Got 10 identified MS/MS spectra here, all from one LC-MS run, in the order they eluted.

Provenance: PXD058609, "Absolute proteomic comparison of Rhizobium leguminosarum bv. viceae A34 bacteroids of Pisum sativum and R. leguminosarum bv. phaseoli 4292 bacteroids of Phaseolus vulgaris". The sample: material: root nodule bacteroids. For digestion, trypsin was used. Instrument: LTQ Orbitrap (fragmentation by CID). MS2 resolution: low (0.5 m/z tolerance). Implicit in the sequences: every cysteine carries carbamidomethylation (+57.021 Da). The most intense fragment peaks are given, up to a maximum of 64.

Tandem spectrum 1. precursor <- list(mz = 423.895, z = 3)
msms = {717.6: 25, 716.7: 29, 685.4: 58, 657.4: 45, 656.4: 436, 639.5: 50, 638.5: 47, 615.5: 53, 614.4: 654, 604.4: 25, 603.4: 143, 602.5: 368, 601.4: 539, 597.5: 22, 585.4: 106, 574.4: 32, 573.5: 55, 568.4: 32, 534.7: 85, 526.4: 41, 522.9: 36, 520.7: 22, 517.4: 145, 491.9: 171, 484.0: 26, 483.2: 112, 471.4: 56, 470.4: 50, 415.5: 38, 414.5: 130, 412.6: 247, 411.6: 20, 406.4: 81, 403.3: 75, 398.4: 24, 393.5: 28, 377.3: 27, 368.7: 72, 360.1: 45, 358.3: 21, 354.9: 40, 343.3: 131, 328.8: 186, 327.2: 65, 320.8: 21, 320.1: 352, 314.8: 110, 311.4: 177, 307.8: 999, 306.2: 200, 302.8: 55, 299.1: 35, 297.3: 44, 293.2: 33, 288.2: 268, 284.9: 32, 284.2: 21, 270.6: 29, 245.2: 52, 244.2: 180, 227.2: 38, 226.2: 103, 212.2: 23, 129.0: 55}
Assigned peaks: y_2 at 288.2, y_3 at 403.3, y_4 at 517.4, y_5 at 614.4, y_5++ at 307.8, y_6 at 685.4, y_6++ at 343.3, y_9++ at 534.7, b_3 at 358.3, b_4 at 471.4, b_5 at 585.4, b_5++ at 293.2, b_6 at 656.4, b_6++ at 328.8, b_7++ at 377.3, b_9++ at 491.9, y_5 isotope at 615.5, b_6 isotope at 657.4
Potential peptides: {"SNRLNAPNDLR": "very strong, 99%"}
Protein's organism: Rhizobium leguminosarum

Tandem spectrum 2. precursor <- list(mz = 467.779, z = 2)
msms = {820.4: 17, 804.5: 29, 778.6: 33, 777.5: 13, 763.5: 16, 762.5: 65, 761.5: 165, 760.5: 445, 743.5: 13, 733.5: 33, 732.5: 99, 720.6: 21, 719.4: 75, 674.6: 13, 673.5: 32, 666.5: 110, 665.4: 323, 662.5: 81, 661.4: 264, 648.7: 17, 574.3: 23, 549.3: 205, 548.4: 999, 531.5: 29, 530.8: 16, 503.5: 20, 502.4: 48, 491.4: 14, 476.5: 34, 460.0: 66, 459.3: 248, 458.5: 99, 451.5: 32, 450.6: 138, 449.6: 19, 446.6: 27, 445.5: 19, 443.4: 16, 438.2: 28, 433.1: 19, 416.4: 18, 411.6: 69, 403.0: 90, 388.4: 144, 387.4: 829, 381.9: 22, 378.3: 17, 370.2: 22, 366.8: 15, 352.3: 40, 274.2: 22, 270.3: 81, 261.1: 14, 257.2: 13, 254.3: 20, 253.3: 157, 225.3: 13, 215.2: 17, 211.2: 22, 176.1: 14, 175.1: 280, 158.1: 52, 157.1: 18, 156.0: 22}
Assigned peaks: y_1 at 175.1, y_2 at 274.2, y_3 at 387.4, y_4 at 502.4, y_5 at 665.4, b_2 at 270.3, b_4 at 548.4, b_5 at 661.4, b_6 at 760.5, y_3-NH3 at 370.2, y_6-NH3 at 804.5, b_2-NH3 at 253.3, a_6 at 732.5, y_3 isotope at 388.4, y_4 isotope at 503.5, b_4 isotope at 549.3, b_5 isotope at 662.5, y_5 isotope at 666.5, b_6 isotope at 761.5
Potential peptides: {"IRYDLVR": "very strong, 99%"}
Protein's organism: Rhizobium leguminosarum

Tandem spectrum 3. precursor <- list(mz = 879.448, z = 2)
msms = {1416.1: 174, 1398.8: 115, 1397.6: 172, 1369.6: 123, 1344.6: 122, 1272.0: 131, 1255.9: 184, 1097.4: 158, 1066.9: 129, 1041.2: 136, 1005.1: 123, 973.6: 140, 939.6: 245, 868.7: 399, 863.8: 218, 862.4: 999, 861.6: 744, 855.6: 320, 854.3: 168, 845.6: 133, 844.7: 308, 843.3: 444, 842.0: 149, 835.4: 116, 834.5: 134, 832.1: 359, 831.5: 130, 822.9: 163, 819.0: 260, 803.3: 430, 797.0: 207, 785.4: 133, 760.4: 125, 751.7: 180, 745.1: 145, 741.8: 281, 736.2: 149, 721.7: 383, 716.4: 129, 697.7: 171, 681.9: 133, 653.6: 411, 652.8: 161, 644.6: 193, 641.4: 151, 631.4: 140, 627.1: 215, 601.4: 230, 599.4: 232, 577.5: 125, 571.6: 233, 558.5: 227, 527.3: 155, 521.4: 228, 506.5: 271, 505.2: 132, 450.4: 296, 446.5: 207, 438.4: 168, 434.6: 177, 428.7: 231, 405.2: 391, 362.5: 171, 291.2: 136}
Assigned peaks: y_5 at 571.6, y_8 at 868.7, y_9 at 939.6, y_13 at 1255.9, b_7-NH3 at 644.6, b_15-NH3 at 1398.8
Potential peptides: {"FVAANSAGTAPEAEVPAR": "strong, 90%"}

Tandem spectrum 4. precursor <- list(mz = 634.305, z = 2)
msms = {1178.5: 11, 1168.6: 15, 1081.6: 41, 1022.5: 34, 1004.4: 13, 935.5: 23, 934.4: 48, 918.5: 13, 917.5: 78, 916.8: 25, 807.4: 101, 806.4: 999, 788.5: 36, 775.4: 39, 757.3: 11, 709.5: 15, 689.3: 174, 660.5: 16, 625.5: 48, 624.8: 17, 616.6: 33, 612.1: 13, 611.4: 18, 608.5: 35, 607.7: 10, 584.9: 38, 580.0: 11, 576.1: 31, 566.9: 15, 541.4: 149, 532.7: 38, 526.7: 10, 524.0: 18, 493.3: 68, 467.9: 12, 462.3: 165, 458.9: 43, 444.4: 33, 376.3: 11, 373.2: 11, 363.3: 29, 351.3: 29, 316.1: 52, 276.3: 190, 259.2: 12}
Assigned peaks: y_4 at 493.3, y_7 at 806.4, y_8 at 934.4, y_9 at 1081.6, y_9++ at 541.4, y_10++ at 584.9, b_4 at 462.3, b_7 at 775.4, b_9 at 1022.5, y_7-H2O at 788.5, b_3-H2O at 316.1, b_4-H2O at 444.4, b_7-H2O at 757.3, p-H2O++ at 625.5, y_7 isotope at 807.4
Potential peptides: {"VSFQPTDCSKV": "very strong, 99%"}

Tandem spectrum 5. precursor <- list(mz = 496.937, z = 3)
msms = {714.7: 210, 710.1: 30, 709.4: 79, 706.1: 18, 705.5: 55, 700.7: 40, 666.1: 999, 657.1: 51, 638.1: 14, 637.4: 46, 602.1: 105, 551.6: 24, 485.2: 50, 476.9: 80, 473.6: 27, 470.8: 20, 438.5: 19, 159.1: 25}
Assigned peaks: y_10++ at 551.6, y_11++ at 602.1, y_12++ at 637.4, y_13++ at 666.1, y_14++ at 709.4, y_14+++ at 473.6, b_2 at 159.1, y_13-H2O++ at 657.1
Potential peptides: {"ASGATDVIAKEIADK": "strong, 90%"}

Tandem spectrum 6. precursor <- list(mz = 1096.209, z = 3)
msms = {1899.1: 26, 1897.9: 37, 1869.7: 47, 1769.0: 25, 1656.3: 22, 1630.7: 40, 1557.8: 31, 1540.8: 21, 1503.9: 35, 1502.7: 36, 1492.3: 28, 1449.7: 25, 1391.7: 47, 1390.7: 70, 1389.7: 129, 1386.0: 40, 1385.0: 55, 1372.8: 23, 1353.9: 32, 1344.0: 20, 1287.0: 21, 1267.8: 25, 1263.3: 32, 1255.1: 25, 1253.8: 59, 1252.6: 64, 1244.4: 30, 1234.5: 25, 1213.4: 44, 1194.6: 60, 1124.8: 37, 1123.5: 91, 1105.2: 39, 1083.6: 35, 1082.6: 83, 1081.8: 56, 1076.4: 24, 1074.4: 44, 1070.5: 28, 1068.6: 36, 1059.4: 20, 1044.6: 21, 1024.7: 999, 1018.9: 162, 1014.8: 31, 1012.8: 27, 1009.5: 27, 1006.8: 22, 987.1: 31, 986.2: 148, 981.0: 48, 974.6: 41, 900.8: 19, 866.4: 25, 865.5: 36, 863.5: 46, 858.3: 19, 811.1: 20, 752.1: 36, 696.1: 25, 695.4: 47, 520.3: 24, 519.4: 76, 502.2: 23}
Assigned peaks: y_4 at 519.4, y_7 at 863.5, y_9 at 1123.5, y_10 at 1252.6, y_11 at 1389.7, y_12 at 1502.7, y_12++ at 752.1, y_14++ at 865.5, y_26+++ at 986.2, y_27+++ at 1024.7, b_15 at 1557.8, b_20++ at 1082.6, b_23++ at 1263.3, y_4-NH3 at 502.2, y_8-H2O at 974.6, b_10-H2O at 1070.5, b_15-NH3 at 1540.8, y_4 isotope at 520.3, y_10 isotope at 1253.8, y_11 isotope at 1390.7, y_12 isotope at 1503.9
Potential peptides: {"TDDRLLSVTSPVSGEVQIHEMETKDNVMR": "strong, 90%"}

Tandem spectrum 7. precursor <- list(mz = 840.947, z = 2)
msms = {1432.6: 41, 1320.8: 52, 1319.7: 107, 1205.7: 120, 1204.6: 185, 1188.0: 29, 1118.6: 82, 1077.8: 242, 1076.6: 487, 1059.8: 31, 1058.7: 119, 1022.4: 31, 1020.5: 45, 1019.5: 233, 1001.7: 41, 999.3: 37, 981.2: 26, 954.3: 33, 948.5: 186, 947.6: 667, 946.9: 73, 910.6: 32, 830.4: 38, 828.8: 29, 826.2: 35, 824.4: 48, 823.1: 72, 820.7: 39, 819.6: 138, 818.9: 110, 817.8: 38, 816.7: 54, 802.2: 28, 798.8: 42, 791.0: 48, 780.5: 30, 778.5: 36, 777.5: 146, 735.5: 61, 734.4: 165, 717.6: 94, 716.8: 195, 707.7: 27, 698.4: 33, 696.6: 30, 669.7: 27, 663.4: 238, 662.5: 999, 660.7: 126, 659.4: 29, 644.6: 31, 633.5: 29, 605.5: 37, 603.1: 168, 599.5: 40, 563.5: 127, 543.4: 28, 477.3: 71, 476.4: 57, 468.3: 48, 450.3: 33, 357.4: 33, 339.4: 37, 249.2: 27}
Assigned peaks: y_4 at 476.4, y_5 at 563.5, y_6 at 662.5, y_7 at 777.5, y_9 at 947.6, y_10 at 1076.6, y_11 at 1204.6, y_11++ at 603.1, y_12 at 1319.7, y_12++ at 660.7, y_13++ at 716.8, b_2 at 249.2, b_4 at 477.3, b_5 at 605.5, b_6 at 734.4, b_9 at 1019.5, b_10 at 1118.6, b_11 at 1205.7, y_10-H2O at 1058.7, b_7-NH3 at 830.4, b_9-H2O at 1001.7, a_7 at 819.6, y_6 isotope at 663.4, b_6 isotope at 735.5, y_7 isotope at 778.5, y_9 isotope at 948.5, b_9 isotope at 1020.5, y_10-H2O isotope at 1059.8, y_10 isotope at 1077.8, y_12 isotope at 1320.8
Potential peptides: {"TFLDKEIGDVSTLSR": "very strong, 99%"}

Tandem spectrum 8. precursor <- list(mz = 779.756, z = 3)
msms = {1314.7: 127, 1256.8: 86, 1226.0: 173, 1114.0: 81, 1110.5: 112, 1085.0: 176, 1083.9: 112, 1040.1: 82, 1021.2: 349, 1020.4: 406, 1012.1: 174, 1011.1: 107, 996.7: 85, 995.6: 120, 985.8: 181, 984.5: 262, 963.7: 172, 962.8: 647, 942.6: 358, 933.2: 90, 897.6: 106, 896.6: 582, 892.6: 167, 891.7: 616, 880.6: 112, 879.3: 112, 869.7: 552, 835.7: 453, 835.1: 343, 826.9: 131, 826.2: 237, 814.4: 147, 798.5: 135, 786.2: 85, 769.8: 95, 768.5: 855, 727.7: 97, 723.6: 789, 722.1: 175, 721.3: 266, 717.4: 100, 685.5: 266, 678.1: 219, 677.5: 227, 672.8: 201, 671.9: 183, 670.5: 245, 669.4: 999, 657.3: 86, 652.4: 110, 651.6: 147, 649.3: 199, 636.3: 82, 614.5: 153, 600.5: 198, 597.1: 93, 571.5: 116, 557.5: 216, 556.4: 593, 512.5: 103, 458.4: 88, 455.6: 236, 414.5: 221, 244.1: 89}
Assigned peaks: y_2 at 244.1, y_4 at 455.6, y_5 at 556.4, y_6 at 669.4, y_7 at 768.5, y_8 at 896.6, y_9 at 995.6, y_12++ at 677.5, y_16++ at 869.7, y_17++ at 962.8, y_18++ at 1020.4, b_4 at 414.5, b_5 at 600.5, b_6 at 657.3, b_9 at 984.5, b_11++ at 614.5, b_12++ at 671.9, b_13++ at 721.3, b_15++ at 835.1, b_16++ at 891.7, y_6-H2O at 651.6, b_15-H2O++ at 826.2, b_17-H2O++ at 933.2, y_5 isotope at 557.5, y_6 isotope at 670.5, y_8 isotope at 897.6, y_9 isotope at 996.7
Potential peptides: {"GIKDWGDLVKDDVQVITPNPK": "very strong, 99%"}
Protein's organism: Rhizobium leguminosarum

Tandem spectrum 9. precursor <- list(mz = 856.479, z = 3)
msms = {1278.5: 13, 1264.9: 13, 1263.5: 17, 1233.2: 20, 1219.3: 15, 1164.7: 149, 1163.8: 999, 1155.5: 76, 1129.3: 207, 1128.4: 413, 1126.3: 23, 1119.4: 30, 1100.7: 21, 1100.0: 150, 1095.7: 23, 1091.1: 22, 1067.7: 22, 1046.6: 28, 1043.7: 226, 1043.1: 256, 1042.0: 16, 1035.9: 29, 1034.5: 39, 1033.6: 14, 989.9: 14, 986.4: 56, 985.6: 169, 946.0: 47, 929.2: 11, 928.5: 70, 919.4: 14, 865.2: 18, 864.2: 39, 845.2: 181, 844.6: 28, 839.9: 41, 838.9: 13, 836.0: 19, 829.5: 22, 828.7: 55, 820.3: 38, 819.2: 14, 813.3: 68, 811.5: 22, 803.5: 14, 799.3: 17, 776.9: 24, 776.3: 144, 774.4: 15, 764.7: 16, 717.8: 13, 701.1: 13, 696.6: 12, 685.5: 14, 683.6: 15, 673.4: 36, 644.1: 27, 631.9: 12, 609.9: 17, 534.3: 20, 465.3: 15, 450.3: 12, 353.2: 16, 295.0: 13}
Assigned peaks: y_7 at 845.2, y_12++ at 644.1, y_15++ at 828.7, y_16++ at 864.2, y_18++ at 985.6, y_19++ at 1043.1, y_20++ at 1100.0, y_21++ at 1128.4, y_22++ at 1163.8, y_22+++ at 776.3
Potential peptides: {"LQAGLDDQAQQLTAGLVKLEQSLK": "very strong, 99%"}
Protein's organism: Rhizobium leguminosarum

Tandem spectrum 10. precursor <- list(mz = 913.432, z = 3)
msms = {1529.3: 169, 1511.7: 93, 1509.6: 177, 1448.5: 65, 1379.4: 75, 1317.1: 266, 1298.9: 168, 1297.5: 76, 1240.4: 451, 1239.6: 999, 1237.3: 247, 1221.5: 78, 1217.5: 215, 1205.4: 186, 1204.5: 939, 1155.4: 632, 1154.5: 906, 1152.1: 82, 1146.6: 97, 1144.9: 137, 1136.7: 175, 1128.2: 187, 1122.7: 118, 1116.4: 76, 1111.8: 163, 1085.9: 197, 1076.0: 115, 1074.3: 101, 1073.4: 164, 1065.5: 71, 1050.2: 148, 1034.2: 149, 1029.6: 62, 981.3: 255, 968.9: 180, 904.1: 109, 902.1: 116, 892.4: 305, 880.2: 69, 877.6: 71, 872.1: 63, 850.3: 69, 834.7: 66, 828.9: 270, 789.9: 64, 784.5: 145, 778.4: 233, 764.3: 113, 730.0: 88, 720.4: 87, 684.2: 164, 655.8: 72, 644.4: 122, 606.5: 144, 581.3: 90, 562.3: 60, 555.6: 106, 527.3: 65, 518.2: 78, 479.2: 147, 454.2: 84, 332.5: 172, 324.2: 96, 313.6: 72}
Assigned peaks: y_7 at 778.4, y_21++ at 1154.5, y_23++ at 1239.6, b_18++ at 981.3, y_12-NH3 at 1298.9, y_3 or b_3 at 332.5, y_22++ or b_22++ at 1204.5
Potential peptides: {"M[Oxidation]IAVSTTCMAEVIGDDLHGFIENAK": "strong, 90%"}
Protein's organism: Rhizobium leguminosarum